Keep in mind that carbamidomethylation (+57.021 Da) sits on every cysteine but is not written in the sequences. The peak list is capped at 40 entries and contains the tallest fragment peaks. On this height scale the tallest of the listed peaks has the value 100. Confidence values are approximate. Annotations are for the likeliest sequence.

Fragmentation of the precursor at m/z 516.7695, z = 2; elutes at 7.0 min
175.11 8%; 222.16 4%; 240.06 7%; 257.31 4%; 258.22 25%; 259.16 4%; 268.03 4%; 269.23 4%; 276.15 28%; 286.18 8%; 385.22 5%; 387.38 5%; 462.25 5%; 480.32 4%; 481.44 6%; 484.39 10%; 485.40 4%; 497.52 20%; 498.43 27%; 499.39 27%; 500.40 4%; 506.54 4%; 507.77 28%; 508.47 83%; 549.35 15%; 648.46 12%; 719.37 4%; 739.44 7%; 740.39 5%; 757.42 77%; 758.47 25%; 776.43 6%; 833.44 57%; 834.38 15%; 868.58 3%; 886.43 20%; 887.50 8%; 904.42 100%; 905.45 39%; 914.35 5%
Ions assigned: {"276.15": "y2+ +EK", "462.25": "y4+ +GE", "549.35": "y5+ +S", "648.46": "y6+ +V", "719.37": "y7+ +A", "776.43": "y8+ +G", "833.44": "y9+ +G", "904.42": "y10+ +A", "257.31": "b3+ +KAG", "385.22": "b5+ +GA", "484.39": "b6+ +V", "757.42": "b9+ +SGE", "886.43": "b10+ +E", "258.22": "y2-H2O+", "240.06": "b3-NH3+", "739.44": "b9-H2O+", "868.58": "b10-H2O+", "286.18": "a4+", "507.77": "prec-H2O++", "485.40": "b6+ 13C", "758.47": "b9+ 13C", "834.38": "y9+ 13C", "887.50": "b10+ 13C", "905.45": "y10+ 13C"}
Best candidate: KAGGAVSGEEK - 99%
Modifications: none
Chemical formula: C42H73N13O17
Calculated mass: 1031.5247 Da
Error: -0.3 ppm
Neutral mass: 1031.524 Da

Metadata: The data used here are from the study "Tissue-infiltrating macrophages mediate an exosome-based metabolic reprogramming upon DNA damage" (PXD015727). Organism: Mus musculus. Conditions of this sample: run type: fraction series; material: bone marrow-derived macrophage conditioned medium; medium: serum-free medium; time: 24 hours culture; extract: SDS-PAGE gel slices, in-gel trypsin digest. The proteins underwent trypsin digestion. Source instrument: LTQ Orbitrap. Low-resolution MS/MS; allow 0.5 m/z on fragment masses.